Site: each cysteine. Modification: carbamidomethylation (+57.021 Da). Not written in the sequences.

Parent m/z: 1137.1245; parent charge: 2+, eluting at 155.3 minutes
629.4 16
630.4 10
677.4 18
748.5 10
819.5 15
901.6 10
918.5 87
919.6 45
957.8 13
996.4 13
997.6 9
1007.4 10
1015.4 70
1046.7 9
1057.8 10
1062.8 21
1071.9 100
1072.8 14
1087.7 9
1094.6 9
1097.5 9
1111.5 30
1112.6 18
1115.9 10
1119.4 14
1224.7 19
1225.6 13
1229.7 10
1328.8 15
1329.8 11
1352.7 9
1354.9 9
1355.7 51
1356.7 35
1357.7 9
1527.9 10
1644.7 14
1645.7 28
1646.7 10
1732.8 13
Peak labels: 1355.7 [y(13)]; 748.5 [b(7)]; 819.5 [b(8) +A]; 918.5 [b(9) +V]; 1229.7 [b(12) +PDV]; 1328.8 [b(13) +V]; 1527.9 [b(15) +QA]; 1071.9 [b(21)++]; 901.6 [b(9)-NH3]; 1015.4 [b(20)++ or b(10)]; 919.6 [b(9) isotope]; 1329.8 [b(13) isotope]; 1356.7 [y(13) isotope]
Ranked matches:
1) KLPPNVVAVPDVVQAAEDADIL (90%)
Mods: none; Formula: C102H169N25O33; Theoretical neutral mass: 2272.2315 Da; Precursor error: +1.3 ppm; Cleavages seen: 7 of 21; From protein: Glycerol-3-phosphate dehydrogenase [NAD(+)], cytoplasmic (GPD1, P21695); Protein positions: 68-89; Species: Homo sapiens; Measured neutral mass: 2272.234 Da; Peptide ends: one end was not made by the enzyme; Residues whose order the peaks leave open: K1-V7, P10-V12, Q14-A15, A16-I21

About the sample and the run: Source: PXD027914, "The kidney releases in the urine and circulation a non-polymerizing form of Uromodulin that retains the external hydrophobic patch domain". Species: Homo sapiens. Sample conditions: method: Orbitrap Fusion Lumos, chymotrypsin digest, CID. For digestion, chymotrypsin was used. Precursor fragmentation: CID. Low-resolution MS/MS; allow 0.5 m/z on fragment masses.